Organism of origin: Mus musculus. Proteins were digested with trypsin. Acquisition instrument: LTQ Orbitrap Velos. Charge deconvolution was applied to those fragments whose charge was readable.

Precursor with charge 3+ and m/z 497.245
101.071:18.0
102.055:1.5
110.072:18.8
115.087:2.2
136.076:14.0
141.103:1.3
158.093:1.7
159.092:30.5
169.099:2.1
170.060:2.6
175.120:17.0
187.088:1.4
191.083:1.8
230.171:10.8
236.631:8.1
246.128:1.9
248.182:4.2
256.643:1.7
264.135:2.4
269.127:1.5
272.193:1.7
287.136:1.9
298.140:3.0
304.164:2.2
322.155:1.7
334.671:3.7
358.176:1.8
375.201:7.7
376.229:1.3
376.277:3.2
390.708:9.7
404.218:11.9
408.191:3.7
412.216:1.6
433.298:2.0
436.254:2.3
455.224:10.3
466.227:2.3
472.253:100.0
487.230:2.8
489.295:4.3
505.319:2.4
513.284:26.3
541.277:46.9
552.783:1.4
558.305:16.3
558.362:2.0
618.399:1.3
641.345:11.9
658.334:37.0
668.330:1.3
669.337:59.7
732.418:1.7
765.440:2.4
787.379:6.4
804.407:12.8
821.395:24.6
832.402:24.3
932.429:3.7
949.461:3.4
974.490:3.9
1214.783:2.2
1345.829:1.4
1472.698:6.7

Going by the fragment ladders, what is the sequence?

The precursor appears at m/z 497.245 with charge 3+; its neutral mass is 1488.713 Da.

y ladder from the C-terminus, baseline water + proton = 19.018:
y1 175.120: +156.102 = R
y2 304.164: +129.044 = E
y3 375.201: +71.037 = A
y4 472.253: +97.052 = P
y5 658.334: +186.081 = W
y6 821.395: +163.061 = Y
y7 949.461: +128.066 = Q
Interval from the last y ion to the full peptide (MH+): 540.26 = a gap that fits C(+71.04) + H, after taking off the terminal +229.16 (order open)

For the b series, read from the N-terminus and start from a proton (1.007):
b1 404.218: +403.211 = C(+71.04) with the terminal +229.16
b2 541.277: +137.059 = H
b3 669.337: +128.060 = Q
b4 832.402: +163.065 = Y

Match: (tmt)-C(pam)HQYWPAER, calculated mass 1488.714 Da.

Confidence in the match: firm
Annotated peaks: immonium Q = 101.071, immonium E = 102.055, immonium H = 110.072, immonium Y = 136.076, internal-PA-28 = 141.103, y1-17 = 158.093, immonium W = 159.092, internal-PA = 169.099, y1 = 175.120, intact tag = 230.171, y4^2 = 236.631, y2-17 = 287.136, internal-PAE = 298.140, y2 = 304.164, y3-17 = 358.176, y3 = 375.201, b1 = 404.218, b4-17^2 = 408.191, y4-17 = 455.224, y7-18^2 = 466.227, y4 = 472.253, a2 = 513.284, b2 = 541.277, a3 = 641.345, y5 = 658.334, b3 = 669.337, a4 = 804.407, y6 = 821.395, b4 = 832.402, y7-17 = 932.429, y7 = 949.461